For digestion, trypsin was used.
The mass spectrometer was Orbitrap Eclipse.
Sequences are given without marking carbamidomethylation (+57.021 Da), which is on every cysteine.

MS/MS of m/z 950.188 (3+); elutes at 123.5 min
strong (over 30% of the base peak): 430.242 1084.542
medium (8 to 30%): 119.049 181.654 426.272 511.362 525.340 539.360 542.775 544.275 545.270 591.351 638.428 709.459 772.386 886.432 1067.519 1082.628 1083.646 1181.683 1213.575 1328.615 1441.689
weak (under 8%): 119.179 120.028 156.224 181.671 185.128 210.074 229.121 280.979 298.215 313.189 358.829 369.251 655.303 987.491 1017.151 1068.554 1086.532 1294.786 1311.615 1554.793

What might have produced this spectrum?
LALAGLVASTANVLLLDEPTNNLDPASR (very strong, 99%)

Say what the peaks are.
185.128 b2
229.121 internal LD
298.215 b3
313.189 internal ALAG
369.251 b4
426.272 b5
430.242 y4
511.362 a6
539.360 b6
542.775 y10²⁺
545.270 y5
638.428 b7
655.303 internal PTNNLD
709.459 b8
772.386 y7
886.432 y8
987.491 y9
1067.519 y10-NH3
1082.628 b12
1084.542 y10
1181.683 b13
1213.575 y11
1294.786 b14
1328.615 y12
1441.689 y13
1554.793 y14

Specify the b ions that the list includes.
b2, b3, b4, b5, b6, b7, b8, b12, b13 and b14.

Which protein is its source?
Probable macrolide-transport ATP-binding protein ABC transporter (Rv1473, O53164), residues 461 to 488.

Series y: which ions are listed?
y4, y5, y7, y8, y9, y10, y11, y12, y13 and y14.

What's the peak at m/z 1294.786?
m/z 1294.786 is identified as b14, representing the first 14 residues (LALAGLVASTANVL), charge 1+.